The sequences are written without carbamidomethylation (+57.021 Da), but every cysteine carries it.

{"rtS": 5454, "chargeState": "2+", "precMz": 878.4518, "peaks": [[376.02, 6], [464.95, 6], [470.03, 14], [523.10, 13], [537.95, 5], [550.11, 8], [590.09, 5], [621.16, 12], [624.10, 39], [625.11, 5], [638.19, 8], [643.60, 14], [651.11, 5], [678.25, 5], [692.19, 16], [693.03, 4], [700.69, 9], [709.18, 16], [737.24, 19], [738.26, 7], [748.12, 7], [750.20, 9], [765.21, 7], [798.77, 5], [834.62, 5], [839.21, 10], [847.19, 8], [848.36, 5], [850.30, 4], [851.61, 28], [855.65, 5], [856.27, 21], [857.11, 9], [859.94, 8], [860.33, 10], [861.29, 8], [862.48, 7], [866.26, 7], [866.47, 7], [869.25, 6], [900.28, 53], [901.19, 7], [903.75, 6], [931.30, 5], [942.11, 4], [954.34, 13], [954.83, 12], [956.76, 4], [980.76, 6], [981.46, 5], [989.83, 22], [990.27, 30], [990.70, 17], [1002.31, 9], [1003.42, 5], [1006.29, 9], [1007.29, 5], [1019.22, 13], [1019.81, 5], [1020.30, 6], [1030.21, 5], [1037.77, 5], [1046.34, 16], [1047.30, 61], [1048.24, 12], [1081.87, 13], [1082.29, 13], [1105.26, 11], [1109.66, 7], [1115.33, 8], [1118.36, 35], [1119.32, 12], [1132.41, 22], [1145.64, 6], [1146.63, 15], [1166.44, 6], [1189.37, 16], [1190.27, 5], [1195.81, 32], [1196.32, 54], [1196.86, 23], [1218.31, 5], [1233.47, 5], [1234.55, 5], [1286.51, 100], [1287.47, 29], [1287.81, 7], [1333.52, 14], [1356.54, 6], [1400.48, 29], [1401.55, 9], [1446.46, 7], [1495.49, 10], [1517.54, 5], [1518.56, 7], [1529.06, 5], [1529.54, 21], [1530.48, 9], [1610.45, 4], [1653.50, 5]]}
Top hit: LIENPAAFYITFDNK (very strong)
PTMs: none | Calculated monoisotopic mass: 1754.8879 Da | Share of listed intensity explained: 56% | Cleavages seen: 12 of 14 | Order not fixed by the main ion series: N14-K15
Fragment annotation:
376.02  y3+
470.03  b4+
523.10  y4+
550.11  b5-NH3+
621.16  b6-NH3+
624.10  y5+
625.11  y5+ isotope
638.19  b6+
643.60  y11++
692.19  b7-NH3+
693.03  b7-NH3+ isotope
700.69  y12++
709.18  b7+
737.24  y6+
738.26  y6+ isotope
765.21  y13++
839.21  b8-NH3+
856.27  b8+
857.11  b8+ isotope
869.25  precursor-H2O++
900.28  y7+
901.19  y7+ isotope
1002.31  b9-NH3+
1003.42  b9-NH3+ isotope
1019.22  b9+
1047.30  y8+
1048.24  y8+ isotope
1115.33  b10-NH3+
1118.36  y9+
1119.32  y9+ isotope
1132.41  b10+
1189.37  y10+
1190.27  y10+ isotope
1233.47  b11+
1234.55  b11+ isotope
1286.51  y11+
1287.47  y11+ isotope
1400.48  y12+
1401.55  y12+ isotope
1495.49  b13+
1529.54  y13+
1530.48  y13+ isotope

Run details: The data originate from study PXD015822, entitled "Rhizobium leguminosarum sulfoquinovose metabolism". In terms of species, the sample is from Rhizobium cf. leguminosarum. Sample details: material: whole cell lysate; treatment: sulfoquinovose. Enzyme: trypsin. The spectra come from LTQ Orbitrap Elite, and fragmentation was by CID. The fragment scans are low resolution (about ±0.5 m/z).